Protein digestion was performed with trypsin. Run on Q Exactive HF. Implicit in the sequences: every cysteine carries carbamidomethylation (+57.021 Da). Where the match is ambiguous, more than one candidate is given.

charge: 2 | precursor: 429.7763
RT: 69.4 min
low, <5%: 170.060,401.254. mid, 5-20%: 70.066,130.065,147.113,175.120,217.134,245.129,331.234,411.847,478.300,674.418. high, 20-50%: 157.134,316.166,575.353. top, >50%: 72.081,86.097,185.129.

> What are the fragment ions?
147.113 y1+ | 331.234 y3+ | 478.300 y4+ | 575.353 y5+ | 674.418 y6+ | 185.129 b2+ | 157.134 a2+ | 217.134 internal PF-CO | 245.129 internal PF | 316.166 internal PFA | 70.066 imm. P | 72.081 imm. V | 86.097 imm. L/I

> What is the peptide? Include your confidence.
LAVPFALK
Posterior probability: 99%

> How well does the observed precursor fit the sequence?
Computed m/z 429.7760, giving +0.7 ppm error.

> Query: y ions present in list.
y1, y3, y4, y5 and y6.

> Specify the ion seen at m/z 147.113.
The ion y1+ accounts for m/z 147.113: the last residue (K), charge 1+.